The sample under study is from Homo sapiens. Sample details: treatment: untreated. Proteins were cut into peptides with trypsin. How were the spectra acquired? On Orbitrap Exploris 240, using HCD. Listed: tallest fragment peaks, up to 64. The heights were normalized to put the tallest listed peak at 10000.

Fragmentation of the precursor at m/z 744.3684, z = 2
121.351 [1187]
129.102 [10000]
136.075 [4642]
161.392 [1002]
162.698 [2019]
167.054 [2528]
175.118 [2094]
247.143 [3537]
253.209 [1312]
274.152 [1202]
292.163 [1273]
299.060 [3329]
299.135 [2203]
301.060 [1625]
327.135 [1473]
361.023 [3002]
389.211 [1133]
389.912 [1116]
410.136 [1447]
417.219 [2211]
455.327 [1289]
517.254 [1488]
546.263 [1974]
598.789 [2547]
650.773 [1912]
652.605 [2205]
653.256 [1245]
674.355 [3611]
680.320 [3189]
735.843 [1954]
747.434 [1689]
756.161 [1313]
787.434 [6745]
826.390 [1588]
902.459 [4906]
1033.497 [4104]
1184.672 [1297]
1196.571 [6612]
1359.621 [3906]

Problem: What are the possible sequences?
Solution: KYYMDLKENQR (prob. 0.99)

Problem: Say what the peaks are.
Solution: 136.075 = imm Y, 175.118 = y1, 274.152 = b2-H2O, 292.163 = b2, 299.135 = YY-CO internal, 327.135 = YY internal, 410.136 = YMD internal, 417.219 = y3, 517.254 = y8²⁺, 546.263 = y4, 598.789 = y9²⁺, 674.355 = y5, 680.320 = y10²⁺, 735.843 = precursor-NH3²⁺, 787.434 = y6, 902.459 = y7, 1033.497 = y8, 1196.571 = y9, 1359.621 = y10

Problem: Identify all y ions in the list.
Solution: y1, y3, y4, y5, y6, y7, y8, y9 and y10.